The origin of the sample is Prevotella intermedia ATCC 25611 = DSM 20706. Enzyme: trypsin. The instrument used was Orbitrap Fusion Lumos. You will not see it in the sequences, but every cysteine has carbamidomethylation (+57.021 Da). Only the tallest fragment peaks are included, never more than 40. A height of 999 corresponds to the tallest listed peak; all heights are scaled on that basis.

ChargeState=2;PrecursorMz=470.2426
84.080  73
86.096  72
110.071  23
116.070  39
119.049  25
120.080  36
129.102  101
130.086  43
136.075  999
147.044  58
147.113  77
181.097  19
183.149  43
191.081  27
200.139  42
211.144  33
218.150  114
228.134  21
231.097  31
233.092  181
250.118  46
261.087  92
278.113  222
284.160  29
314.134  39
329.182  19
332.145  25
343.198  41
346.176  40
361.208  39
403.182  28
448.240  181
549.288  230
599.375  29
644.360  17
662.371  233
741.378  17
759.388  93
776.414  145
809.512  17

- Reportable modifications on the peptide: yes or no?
  Yes, list methylation on E6.

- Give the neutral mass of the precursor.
  By the relation M = (m/z − 1.00728) × 2, M is 938.471 Da.

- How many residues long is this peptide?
  8 amino acid residues.

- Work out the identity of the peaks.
  imm Y (136.08), y6 (662.37), y5 (549.29), b2 (278.11), y4 (448.24), y7 (776.41), y2 (218.15), y1-18 (129.10), y7-17 (759.39), b2-17 (261.09), y1 (147.11), imm K-17 (84.08), imm L/I (86.10), a2 (250.12), y1-17 (130.09), y2-18 (200.14), y3-18 (343.20), y3 (361.21), internal TSE(me)-18 (314.13), internal SE(me) (231.10), internal TSE(me)A (403.18), internal TSE(me) (332.15), internal NL (228.13), internal NLT (329.18), y6-18 (644.36)

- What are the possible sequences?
  YNLTSE(me)AK, 0.90

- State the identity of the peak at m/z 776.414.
  m/z 776.414 is identified as y7, representing the last 7 residues (NLTSEAK), charge 1+.

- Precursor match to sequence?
  theoretical_mz=470.2427; error=-0.3 ppm.

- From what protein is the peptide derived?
  OmpA family protein (CTM50_12445, A0A2D3NE96), residues 288 to 295; number of other genes with the same peptide: 10.

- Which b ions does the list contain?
  b2.